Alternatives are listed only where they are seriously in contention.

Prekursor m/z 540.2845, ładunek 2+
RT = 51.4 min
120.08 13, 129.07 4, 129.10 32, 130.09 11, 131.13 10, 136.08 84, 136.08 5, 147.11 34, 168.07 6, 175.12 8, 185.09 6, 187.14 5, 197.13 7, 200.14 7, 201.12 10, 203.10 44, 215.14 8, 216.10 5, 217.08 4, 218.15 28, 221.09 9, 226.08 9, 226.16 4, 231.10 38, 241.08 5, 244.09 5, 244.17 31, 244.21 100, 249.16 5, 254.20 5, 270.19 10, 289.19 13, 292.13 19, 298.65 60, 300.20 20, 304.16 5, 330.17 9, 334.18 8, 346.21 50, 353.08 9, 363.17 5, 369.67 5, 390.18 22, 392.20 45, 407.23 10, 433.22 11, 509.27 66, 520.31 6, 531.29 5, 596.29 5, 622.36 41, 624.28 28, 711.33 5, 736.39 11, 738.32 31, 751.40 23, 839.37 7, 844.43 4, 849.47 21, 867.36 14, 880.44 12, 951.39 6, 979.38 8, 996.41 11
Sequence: TELSEIYPK
Match confidence: high, 99%
Molecular formula: C49H78N10O17
Theoretical neutral mass: 1078.5546 Da
Mass error: -0.2 ppm
Bond coverage: 6 of 8
Measured neutral mass: 1078.554 Da
Residues whose order the peaks leave open: T1-E2, S4-E5
Peak identities: 129.10 is y(1)-H2O, 130.09 is y(1)-NH3, 136.08 is Y immonium, 147.11 is y(1), 203.10 is a(2), 226.16 is y(2)-H2O, 231.10 is b(2), 244.17 is y(2), 330.17 is int ELS, 407.23 is y(3), 520.31 is y(4), 736.39 is y(6), 849.47 is y(7)

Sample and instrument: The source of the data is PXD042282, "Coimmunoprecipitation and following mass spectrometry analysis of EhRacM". The sample under study is from Entamoeba histolytica HM-1:IMSS. Recorded for this sample: strain: HM-1:IMSS; material: trophozoites; genotype: empty vector (pEhEx-HA mock); treatment: DSP crosslinking; medium: BIS medium; extract: anti-HA co-immunoprecipitation eluate. Proteolysis: trypsin. Instrument: Orbitrap Fusion Lumos.